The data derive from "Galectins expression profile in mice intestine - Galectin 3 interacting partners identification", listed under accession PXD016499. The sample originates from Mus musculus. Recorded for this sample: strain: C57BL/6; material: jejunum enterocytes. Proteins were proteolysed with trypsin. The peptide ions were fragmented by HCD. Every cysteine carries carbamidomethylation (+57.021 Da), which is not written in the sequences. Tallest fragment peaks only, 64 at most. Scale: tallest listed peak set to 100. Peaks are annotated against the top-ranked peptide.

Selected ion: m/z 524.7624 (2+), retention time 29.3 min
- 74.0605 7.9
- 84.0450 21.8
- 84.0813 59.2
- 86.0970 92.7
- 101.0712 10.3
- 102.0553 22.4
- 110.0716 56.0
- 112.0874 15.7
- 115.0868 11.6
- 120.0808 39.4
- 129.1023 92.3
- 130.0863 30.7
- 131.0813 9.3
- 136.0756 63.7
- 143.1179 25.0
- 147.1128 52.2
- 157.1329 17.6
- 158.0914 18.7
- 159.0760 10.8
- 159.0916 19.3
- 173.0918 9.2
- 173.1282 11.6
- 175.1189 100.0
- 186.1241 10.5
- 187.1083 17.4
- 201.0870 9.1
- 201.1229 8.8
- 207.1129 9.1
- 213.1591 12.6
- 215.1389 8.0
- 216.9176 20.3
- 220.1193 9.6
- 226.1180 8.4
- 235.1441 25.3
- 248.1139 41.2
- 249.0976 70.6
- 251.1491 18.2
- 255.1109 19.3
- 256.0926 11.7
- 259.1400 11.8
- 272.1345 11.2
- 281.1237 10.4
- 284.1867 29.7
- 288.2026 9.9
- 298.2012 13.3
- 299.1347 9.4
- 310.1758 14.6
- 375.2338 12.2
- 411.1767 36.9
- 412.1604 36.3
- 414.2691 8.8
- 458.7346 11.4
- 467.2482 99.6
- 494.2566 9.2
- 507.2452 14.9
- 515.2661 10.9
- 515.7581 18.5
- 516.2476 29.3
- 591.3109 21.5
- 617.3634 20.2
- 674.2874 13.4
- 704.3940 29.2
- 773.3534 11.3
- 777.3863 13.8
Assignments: immonium T 74.0605, immonium E-H2O 84.0450, immonium E 102.0553, immonium R-NH3 112.0874, y1-NH3 158.0914, immonium W 159.0916, y1 175.1189, b2-NH3 255.1109, y2-NH3 259.1400, b2 272.1345, y3 375.2338, y7-NH3 2+ 458.7346, y7 2+ 467.2482, parent-H2O 2+ 515.7581, parent-NH3 2+ 516.2476, y5 591.3109, b5 674.2874, b6 773.3534, y6 777.3863
Putative peptide: DRWSEVTR
Confidence in the match: 0.99
PTMs: none; Elemental formula: C44H69N15O15; Theoretical neutral mass: 1047.5098 Da; Precursor mass error: +0.5 ppm; Bond coverage: 6 of 7; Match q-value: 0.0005; Organism: Mus musculus; Observed mass: 1047.510 Da; Stretches of unproven order: S4-E5